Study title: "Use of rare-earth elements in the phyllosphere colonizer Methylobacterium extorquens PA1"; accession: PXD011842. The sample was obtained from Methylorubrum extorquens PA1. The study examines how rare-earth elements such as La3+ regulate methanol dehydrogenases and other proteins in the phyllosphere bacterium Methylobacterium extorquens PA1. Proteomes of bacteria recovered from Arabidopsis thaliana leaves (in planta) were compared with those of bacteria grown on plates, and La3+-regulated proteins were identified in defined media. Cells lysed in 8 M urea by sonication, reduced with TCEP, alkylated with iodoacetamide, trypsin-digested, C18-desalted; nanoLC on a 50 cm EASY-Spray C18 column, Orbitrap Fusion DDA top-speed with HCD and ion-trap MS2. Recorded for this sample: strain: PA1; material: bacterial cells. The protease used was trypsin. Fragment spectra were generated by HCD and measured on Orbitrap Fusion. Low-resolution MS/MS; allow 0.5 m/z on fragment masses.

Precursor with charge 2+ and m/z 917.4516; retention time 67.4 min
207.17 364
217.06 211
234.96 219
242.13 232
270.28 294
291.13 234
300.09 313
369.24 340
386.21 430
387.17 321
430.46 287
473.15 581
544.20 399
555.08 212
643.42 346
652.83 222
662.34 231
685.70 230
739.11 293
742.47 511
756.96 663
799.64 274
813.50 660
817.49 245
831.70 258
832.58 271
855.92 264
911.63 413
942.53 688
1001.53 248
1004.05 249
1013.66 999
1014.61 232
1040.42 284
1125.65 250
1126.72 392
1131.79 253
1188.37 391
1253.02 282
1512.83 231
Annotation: 386.21 y(3), 473.15 y(4), 544.20 y(5), 643.42 y(6), 742.47 y(7), 813.50 y(8), 942.53 y(9), 1013.66 y(10), 1126.72 y(11), 1512.83 y(15), 756.96 y(15)^2, 234.96 b(2), 369.24 y(3)-NH3, 555.08 y(11)-H2O^2, 217.06 b(2)-H2O, 207.17 a(2), 1014.61 y(10) iso1
Candidates, best first:
1. SFSPDSSLAEAVVASPNR	0.99
Chemical formula: C78H124N22O29
Monoisotopic mass: 1832.8905 Da
Precursor mass error: -1.0 ppm
Share of listed intensity explained: 54%
Bonds covered: 11 of 17
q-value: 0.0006
Protein's organism: Methylorubrum extorquens
Measured neutral mass: 1832.889 Da
Residues the ladder does not order: S1-F2, P4-S7, P16-R18